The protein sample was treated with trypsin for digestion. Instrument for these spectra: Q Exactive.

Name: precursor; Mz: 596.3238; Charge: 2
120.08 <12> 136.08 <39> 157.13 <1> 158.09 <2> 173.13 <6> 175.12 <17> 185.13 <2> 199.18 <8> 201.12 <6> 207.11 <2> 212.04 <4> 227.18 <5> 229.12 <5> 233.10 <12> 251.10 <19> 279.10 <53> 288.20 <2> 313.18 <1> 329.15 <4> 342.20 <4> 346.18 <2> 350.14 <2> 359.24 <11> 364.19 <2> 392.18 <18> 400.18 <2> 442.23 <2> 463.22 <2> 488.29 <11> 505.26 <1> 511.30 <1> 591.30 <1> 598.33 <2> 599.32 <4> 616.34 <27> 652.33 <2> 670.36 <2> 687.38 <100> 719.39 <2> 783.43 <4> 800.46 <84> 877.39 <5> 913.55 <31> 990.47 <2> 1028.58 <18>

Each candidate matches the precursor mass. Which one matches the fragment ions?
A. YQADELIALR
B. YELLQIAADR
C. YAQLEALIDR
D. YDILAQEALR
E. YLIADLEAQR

It's D: YDILAQEALR. Tally of matched b and y ions: 4 for A, 2 for B, 2 for C, 11 for D and 3 for E.

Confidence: near certain, 99%
Peaks accounted for: y1 +R = 175.12 | y2 +L = 288.20 | y3 +A = 359.24 | y4 +E = 488.29 | y5 +Q = 616.34 | y6 +A = 687.38 | y7 +L = 800.46 | y8 +I = 913.55 | y9 +D = 1028.58 | b2 +YD = 279.10 | b3 +I = 392.18 | y1-NH3 = 158.09 | y5-NH3 = 599.32 | y6-NH3 = 670.36 | y7-NH3 = 783.43 | a2 = 251.10 | a3 = 364.19 | LA-CO internal = 157.13 | LA internal = 185.13 | IL-CO internal = 199.18 | DI-CO internal = 201.12 | IL internal = 227.18 | DI internal = 229.12 | AQE internal = 329.15 | DIL internal = 342.20 | AQEA internal = 400.18 | LAQE internal = 442.23 | imm Y = 136.08